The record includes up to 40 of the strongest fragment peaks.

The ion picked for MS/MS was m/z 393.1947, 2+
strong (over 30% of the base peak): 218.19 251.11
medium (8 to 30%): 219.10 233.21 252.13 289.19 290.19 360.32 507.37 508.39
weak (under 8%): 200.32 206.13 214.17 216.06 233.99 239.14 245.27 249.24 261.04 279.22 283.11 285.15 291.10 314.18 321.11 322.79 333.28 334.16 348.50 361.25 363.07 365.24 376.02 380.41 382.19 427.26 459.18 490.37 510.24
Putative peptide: DYFAAAK
Assignment confidence: strong
Formula: C37H52N8O11; Error: -0.9 ppm; Share of listed intensity explained: 65%; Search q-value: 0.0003; Protein: Phytyl ester synthase 1, chloroplastic (PES1, Q9ZVN2); Position in protein: 94-100; Protein's organism: Arabidopsis thaliana; Precursor neutral mass: 784.375 Da; Order not fixed by the main ion series: D1-Y2, A6-K7
Identified fragments: 218.19 (y2); 289.19 (y3); 360.32 (y4); 507.37 (y5); 279.22 (b2); 251.11 (a2); 361.25 (y4 isotope); 508.39 (y5 isotope)

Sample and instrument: The sample is from Arabidopsis thaliana. Experimental condition: genotype: DCS4 overexpression (Flag tag); treatment: immunoprecipitation bait DCS4 (Flag tag). The digesting enzyme was trypsin. How were the spectra acquired? On Orbitrap Fusion, using HCD. Low-resolution MS/MS; allow 0.5 m/z on fragment masses.